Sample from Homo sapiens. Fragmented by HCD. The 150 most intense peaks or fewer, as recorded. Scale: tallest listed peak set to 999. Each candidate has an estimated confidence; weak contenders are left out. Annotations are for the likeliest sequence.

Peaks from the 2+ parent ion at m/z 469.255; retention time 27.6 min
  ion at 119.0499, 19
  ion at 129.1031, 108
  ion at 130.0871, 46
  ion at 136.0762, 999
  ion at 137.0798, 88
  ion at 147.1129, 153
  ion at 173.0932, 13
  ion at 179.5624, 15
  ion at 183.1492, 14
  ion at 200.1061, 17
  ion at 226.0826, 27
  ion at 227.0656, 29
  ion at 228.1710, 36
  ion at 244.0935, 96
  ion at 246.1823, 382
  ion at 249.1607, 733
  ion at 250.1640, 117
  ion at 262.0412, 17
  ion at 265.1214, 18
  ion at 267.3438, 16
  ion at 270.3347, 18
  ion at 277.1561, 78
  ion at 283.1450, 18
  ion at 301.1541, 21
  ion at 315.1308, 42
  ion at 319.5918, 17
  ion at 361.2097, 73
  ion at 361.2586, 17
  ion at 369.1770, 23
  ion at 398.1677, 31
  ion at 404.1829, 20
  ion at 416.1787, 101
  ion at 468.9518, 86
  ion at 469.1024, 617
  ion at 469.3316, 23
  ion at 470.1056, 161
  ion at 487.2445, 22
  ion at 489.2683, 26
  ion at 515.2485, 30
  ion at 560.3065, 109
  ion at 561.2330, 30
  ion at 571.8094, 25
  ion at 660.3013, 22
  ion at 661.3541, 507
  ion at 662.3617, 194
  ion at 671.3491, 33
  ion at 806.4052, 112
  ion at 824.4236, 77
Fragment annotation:
- 136.0762: imm(Y)
- 249.1607: a2
- 661.3541: y6
- 246.1823: y2
- 662.3617: y6 iso1
- 147.1129: y1
- 250.1640: a2 iso1
- 806.4052: y7-H2O
- 560.3065: y5
- 129.1031: y1-H2O
- 416.1787: int(TAQD)
- 244.0935: int(QD)
- 137.0798: imm(Y) iso1
- 277.1561: b2
- 824.4236: y7
- 361.2097: y3
- 130.0871: y1-NH3
- 315.1308: int(AQD)
- 228.1710: y2-H2O
- 489.2683: y4
- 301.1541: int(TAQ)
- 265.1214: int(YT)
- 173.0932: int(TA)
Putative IDs:
1. IYTAQDVK (high, 99%)
Modifications: none
Molecular formula: C42H68N10O14
Bonds covered: 7 of 7
Taxon: Homo sapiens
Measured neutral mass: 936.495 Da